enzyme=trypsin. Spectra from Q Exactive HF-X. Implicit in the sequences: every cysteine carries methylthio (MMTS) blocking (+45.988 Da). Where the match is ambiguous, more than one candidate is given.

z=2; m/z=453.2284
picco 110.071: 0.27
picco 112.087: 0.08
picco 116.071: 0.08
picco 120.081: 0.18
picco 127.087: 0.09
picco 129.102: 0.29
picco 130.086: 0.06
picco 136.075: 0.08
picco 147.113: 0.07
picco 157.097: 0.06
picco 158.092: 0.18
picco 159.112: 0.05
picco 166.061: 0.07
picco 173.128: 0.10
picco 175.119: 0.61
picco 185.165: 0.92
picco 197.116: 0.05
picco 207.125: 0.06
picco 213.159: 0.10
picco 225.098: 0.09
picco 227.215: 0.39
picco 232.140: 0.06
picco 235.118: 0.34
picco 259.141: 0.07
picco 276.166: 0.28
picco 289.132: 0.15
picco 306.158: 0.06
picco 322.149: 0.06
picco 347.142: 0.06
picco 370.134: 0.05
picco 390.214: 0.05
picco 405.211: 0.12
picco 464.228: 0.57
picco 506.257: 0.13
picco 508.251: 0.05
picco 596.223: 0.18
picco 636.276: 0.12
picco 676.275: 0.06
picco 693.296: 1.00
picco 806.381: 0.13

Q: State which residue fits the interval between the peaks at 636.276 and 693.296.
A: Measured gap 57.020 versus residue mass 57.021: a match to glycine (G).

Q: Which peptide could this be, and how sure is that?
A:
- VLGGDSAMR - 0.99

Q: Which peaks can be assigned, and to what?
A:
112.087  imm. R-NH3
158.092  y(1)-NH3+
175.119  y(1)+
185.165  a(2)+
213.159  b(2)+
289.132  y(2)-NH3+
306.158  y(2)+
464.228  y(4)+
636.276  y(6)+
676.275  y(7)-NH3+
693.296  y(7)+
806.381  y(8)+

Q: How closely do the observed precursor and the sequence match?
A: By calculation the m/z is 453.2291, which means an error of -1.5 ppm.

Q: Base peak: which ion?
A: The peak at m/z 693.296 is y(7)+: the last 7 residues (GGDSAMR), charge 1+.